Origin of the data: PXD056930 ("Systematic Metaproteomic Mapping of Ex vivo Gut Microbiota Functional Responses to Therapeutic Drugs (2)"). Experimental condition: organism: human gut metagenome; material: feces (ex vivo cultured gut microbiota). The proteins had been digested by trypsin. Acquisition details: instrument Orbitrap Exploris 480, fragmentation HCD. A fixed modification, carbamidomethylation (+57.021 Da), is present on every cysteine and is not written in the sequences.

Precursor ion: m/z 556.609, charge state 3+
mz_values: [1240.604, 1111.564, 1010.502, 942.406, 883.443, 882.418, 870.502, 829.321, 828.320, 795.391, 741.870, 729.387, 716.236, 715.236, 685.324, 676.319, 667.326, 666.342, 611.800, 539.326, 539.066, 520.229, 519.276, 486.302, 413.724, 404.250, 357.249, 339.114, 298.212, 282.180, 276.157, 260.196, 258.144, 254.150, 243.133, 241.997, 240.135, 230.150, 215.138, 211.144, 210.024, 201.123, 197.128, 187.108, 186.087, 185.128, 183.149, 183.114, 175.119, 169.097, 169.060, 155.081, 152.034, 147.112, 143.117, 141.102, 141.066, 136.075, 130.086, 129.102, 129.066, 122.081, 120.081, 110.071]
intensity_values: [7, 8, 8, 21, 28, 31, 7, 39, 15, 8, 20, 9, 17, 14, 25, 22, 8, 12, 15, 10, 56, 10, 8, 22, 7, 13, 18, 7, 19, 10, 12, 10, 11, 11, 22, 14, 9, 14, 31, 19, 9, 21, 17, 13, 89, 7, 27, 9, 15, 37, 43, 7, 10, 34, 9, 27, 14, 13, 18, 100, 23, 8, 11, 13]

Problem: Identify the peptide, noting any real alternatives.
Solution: GQIEETKSEFDKEK
Probability correct: 99%

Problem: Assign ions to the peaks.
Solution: 129.102 [y1-18], 186.087 [b2], 169.060 [b2-17], 147.112 [y1], 882.418 [y7], 685.324 [y11(2+)], 676.319 [y11-18(2+)], 741.870 [y12(2+)], 130.086 [y1-17], 611.800 [y10-18(2+)], 404.250 [y3], 666.342 [y5], 276.157 [y2], 258.144 [y2-18], 120.081 [imm F], 1010.502 [y8], 795.391 [y6], 519.276 [y4], 1111.564 [y9], 1240.604 [y10]